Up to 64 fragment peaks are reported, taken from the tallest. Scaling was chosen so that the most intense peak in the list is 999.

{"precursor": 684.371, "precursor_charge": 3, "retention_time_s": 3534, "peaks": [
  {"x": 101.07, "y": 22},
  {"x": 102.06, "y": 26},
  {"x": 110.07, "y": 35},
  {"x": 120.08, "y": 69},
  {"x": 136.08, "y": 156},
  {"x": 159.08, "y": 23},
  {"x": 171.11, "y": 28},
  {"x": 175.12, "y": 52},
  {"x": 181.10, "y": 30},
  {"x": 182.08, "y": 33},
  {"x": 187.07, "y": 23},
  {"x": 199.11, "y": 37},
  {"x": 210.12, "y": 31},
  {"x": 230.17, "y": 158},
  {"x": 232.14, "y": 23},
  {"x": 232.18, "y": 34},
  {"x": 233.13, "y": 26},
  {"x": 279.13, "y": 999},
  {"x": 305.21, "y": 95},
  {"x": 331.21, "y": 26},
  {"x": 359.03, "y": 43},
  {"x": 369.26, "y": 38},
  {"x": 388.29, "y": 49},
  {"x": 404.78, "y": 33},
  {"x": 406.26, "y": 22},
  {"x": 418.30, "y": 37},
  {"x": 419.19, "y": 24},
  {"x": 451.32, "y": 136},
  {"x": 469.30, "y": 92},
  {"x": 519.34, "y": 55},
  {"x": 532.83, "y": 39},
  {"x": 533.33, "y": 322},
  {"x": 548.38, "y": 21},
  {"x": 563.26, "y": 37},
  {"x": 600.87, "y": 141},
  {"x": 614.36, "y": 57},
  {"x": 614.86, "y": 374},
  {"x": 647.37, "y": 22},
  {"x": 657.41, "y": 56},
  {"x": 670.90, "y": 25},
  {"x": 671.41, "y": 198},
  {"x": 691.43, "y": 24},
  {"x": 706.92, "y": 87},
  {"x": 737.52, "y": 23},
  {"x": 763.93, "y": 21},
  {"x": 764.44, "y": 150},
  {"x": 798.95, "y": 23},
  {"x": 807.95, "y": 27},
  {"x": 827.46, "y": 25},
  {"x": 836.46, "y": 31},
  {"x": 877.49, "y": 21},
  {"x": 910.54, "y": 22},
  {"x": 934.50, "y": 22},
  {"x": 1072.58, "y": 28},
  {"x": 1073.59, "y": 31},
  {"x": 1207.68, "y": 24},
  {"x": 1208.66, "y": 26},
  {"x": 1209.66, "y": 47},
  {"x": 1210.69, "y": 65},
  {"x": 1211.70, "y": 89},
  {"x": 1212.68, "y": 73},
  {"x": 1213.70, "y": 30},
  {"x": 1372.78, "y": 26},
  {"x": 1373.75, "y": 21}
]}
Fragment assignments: 182.08 (y1) | 279.13 (y2) | 737.52 (b1) | 369.26 (b1^2+) | 404.78 (b2^2+) | 469.30 (b3^2+) | 533.33 (b4^2+) | 614.86 (b5^2+) | 671.41 (b6^2+) | 706.92 (b7^2+) | 764.44 (b8^2+) | 807.95 (b9^2+) | 836.46 (b10^2+) | 419.19 (y4-H2O) | 1211.70 (b5-NH3) | 798.95 (b9-H2O^2+) | 827.46 (b10-H2O^2+) | 159.08 (internal GT) | 171.11 (internal TP-CO) | 181.10 (internal TP-H2O) | 187.07 (internal AD) | 199.11 (internal TP) | 101.07 (immonium Q) | 102.06 (immonium E) | 136.08 (immonium Y) | 305.21 (intact tag)
Ranking:
#1 [+304.2071]-K[+304.2071]AEQYLADSGTPY (almost certain)
Modifications: a TMTpro tag on the N-terminus and a TMTpro tag on K1
Chemical formula: C80[13C]14H145N17[15N]4O29
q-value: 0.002
Neutral mass: 2050.091 Da
Order taken from the database: none

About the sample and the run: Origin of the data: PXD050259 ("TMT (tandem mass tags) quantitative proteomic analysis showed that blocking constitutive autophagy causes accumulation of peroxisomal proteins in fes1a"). The biological material was derived from Arabidopsis thaliana. Recorded for this sample: material: seedlings; medium: MS solid medium. Digested with trypsin. Acquired on Q Exactive HF with HCD.